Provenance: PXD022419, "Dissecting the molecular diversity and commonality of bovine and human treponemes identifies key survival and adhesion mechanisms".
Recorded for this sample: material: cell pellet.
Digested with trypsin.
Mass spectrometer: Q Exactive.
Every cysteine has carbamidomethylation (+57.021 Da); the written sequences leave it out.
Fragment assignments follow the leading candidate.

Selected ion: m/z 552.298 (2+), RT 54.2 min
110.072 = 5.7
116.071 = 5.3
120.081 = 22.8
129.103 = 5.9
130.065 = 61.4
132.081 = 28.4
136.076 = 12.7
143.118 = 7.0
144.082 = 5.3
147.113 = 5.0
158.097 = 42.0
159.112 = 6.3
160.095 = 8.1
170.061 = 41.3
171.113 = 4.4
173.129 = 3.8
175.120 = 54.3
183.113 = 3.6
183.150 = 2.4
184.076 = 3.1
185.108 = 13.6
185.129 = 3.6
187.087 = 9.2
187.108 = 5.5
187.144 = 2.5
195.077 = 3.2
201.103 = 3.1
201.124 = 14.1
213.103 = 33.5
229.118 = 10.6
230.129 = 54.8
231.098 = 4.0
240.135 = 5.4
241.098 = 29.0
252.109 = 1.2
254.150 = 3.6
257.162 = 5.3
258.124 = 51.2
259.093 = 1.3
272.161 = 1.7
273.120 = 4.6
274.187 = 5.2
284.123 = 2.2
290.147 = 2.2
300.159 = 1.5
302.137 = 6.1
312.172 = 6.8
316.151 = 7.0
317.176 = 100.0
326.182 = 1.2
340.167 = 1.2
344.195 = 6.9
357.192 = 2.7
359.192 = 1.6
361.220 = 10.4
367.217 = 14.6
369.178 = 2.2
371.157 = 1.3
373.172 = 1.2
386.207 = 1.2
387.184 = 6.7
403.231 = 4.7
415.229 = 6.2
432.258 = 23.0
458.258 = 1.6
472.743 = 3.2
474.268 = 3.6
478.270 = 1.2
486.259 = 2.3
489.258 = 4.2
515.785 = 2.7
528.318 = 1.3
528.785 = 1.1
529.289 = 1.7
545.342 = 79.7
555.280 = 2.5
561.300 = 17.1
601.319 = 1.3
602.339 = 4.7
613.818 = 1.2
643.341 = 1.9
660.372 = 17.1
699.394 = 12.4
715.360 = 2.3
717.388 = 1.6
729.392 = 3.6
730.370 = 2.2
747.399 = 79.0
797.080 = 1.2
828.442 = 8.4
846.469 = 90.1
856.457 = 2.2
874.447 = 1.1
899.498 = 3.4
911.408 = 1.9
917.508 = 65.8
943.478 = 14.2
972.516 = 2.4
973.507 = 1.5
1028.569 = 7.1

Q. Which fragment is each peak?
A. 143.118 internal AV-28 | 159.112 internal VS-28 | 171.113 internal AV | 175.120 y1 | 185.129 internal LA | 187.108 internal VS | 230.129 a2 | 254.150 internal LAS-18 | 257.162 y2-17 | 258.124 b2 | 272.161 internal LAS | 274.187 y2 | 284.123 internal VSD-18 | 302.137 internal VSD | 316.151 internal SDL | 344.195 y3-17 | 357.192 b3 | 361.220 y3 | 373.172 internal AVSD | 415.229 y4-17 | 432.258 y4 | 528.318 y5-17 | 545.342 y5 | 643.341 y6-17 | 660.372 y6 | 729.392 y7-18 | 730.370 y7-17 | 747.399 y7 | 846.469 y8 | 899.498 y9-18 | 917.508 y9

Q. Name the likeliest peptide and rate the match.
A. WAVSDLASVR 99%
Looks chimeric with: VEVNIHHNIIGLSTLSAIDR (4+, m/z 551.06): 229.118 b2 | 290.147 y2 | 403.231 y3 | 474.268 y4 | 561.300 y5 | 943.478 b8